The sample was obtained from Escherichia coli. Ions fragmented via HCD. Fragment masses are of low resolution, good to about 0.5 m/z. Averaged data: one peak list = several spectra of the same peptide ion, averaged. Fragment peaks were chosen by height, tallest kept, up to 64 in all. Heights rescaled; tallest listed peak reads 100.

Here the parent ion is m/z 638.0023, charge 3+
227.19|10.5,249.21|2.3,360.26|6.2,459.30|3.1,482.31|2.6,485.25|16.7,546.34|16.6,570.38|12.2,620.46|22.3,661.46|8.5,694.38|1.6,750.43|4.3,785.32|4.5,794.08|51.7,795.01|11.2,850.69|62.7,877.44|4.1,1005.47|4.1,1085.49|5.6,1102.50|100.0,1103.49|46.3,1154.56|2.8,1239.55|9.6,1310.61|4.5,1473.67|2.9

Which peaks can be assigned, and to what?
y(10) at 1102.50, y(15)++ at 850.69, y(14)++ at 794.08, y(10) 13C at 1103.49, y(11)++ at 620.46, y(5) at 546.34, y(11) at 1239.55, y(6) at 661.46, y(3) at 360.26, y(10)-NH3 at 1085.49, y(12) at 1310.61, y(9) at 1005.47, y(4) at 459.30, y(13) at 1473.67

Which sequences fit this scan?
1. VLLLYAHPESQDSVANR 99%

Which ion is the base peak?
The m/z 1102.50 peak is y(10), meaning the last 10 residues (PESQDSVANR), charge 1+.

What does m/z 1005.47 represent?
m/z 1005.47: y(9), the last 9 residues (ESQDSVANR), charge 1+.